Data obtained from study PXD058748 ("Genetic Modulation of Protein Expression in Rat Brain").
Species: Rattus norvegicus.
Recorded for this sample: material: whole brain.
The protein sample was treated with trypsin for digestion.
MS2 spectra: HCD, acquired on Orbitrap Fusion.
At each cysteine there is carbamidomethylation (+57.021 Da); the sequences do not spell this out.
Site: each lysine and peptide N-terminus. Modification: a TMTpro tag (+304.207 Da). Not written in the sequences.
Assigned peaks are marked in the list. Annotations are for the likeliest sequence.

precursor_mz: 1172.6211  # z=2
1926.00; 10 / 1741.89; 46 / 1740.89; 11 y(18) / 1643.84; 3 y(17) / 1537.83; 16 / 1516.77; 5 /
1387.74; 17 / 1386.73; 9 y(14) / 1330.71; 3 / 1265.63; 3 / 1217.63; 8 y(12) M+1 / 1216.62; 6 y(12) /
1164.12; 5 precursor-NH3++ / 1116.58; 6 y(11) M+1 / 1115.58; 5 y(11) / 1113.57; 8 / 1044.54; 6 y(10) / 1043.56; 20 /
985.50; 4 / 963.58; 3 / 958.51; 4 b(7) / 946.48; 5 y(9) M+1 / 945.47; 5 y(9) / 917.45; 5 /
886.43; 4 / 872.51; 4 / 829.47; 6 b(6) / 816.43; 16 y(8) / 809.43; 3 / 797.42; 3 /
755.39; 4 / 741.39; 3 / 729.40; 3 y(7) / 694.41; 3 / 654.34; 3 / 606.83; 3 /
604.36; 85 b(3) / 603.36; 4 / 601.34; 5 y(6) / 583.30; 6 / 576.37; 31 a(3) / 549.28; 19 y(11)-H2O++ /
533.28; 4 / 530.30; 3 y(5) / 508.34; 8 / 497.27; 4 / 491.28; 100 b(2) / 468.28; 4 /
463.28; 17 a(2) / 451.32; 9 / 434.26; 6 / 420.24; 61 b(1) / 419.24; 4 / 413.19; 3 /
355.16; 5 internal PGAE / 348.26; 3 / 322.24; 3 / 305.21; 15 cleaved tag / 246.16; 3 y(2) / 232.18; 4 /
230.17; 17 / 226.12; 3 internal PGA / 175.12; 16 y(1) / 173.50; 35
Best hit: DALPGAEGLTAVESQAGNLAR
Posterior probability: 0.99
Not ruled out: -
Chemical formula: C93[13C]7H167N27[15N]2O35
Calculated mass: 2343.2355 Da
Bonds covered: 16 of 20
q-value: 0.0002
Source protein: ATP-binding cassette sub-family A member 2 (Abca2, Q9ESR9)
Organism: Rattus norvegicus
Order not shown by the fragments: G5-A6, G8-L9, G17-L19